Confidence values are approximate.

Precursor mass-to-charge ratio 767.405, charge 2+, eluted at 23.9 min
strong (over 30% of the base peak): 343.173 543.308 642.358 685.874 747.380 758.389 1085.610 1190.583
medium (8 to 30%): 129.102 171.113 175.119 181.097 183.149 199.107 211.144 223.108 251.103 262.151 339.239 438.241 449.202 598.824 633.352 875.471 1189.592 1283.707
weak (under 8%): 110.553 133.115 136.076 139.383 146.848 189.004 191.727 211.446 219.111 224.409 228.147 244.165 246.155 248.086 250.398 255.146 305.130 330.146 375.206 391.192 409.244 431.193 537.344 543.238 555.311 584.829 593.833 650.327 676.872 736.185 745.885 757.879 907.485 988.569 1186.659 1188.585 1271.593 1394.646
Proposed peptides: {"YSPTPIKPGAYSPR": "confident"}
PTMs: none
Chemical formula: C71H108N18O20
Theoretical neutral mass: 1532.7987 Da
Share of listed intensity explained: 69%
Organism: Psylliodes chrysocephalus
Peak assignments:
* 747.380 = y7
* 543.308 = y10++
* 642.358 = y12++
* 1085.610 = y10
* 685.874 = y13++
* 199.107 = internal PT
* 339.239 = internal PIK
* 633.352 = y12-H2O++
* 875.471 = y8
* 171.113 = internal PT-CO
* 1283.707 = y12
* 223.108 = a2
* 251.103 = b2
* 211.144 = internal PI
* 438.241 = y8++
* 175.119 = y1
* 181.097 = internal PT-H2O
* 183.149 = internal PI-CO
* 449.202 = b4
* 1186.659 = y11
* 136.076 = imm(Y)
* 409.244 = internal PTPI
* 593.833 = y11++
* 650.327 = y6
* 330.146 = b3-H2O
* 431.193 = b4-H2O
* 584.829 = y11-H2O++
* 676.872 = y13-H2O++
* 255.146 = y2-NH3

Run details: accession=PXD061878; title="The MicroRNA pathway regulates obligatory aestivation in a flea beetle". Species: Psylliodes chrysocephalus. Conditions of this sample: material: whole body, adult females (pool of 4). Protease used: trypsin. Setup: Q Exactive, HCD.